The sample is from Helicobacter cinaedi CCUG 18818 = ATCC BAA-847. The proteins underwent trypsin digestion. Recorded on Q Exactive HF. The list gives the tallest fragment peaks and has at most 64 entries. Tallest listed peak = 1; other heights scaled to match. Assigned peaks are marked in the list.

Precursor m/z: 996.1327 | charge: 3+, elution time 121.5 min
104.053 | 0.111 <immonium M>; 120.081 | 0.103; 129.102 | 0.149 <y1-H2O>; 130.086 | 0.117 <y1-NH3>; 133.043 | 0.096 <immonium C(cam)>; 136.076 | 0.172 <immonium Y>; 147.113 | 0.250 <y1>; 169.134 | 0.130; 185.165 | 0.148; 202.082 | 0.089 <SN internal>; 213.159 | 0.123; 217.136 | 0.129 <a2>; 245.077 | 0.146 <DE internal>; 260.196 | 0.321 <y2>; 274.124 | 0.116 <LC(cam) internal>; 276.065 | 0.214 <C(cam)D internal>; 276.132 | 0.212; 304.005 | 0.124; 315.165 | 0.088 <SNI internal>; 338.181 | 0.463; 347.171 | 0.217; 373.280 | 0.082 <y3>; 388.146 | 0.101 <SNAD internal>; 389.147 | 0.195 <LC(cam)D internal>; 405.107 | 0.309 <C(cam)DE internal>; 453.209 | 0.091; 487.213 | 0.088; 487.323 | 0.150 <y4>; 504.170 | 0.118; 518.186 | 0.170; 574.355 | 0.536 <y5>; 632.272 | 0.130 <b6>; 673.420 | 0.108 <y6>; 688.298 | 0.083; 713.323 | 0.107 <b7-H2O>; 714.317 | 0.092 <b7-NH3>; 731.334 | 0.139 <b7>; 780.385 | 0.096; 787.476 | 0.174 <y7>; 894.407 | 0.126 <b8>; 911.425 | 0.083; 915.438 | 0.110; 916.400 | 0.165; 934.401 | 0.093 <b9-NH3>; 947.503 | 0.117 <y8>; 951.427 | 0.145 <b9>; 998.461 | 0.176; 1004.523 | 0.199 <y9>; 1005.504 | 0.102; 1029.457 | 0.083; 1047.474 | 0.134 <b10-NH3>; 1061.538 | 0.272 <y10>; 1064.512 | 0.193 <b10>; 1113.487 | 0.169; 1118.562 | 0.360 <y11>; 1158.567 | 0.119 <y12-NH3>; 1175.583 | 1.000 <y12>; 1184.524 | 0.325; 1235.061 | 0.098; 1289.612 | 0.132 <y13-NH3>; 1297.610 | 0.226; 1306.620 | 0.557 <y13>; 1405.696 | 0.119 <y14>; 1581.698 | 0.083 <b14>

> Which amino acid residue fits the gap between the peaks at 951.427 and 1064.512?
It works out to 113.085, which fits leucine or isoleucine (L/I) (residue mass 113.084).

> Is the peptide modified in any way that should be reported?
Yes, the peptide bears carbamidomethylation on C12 and carbamidomethylation on C21.

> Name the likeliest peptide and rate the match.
{"LMSNADVYGILC(cam)DEVMGGGGC(cam)NVSNILK": "high, 99%"}

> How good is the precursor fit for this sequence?
From the calculated m/z, 996.1308, an error of +2.0 ppm follows.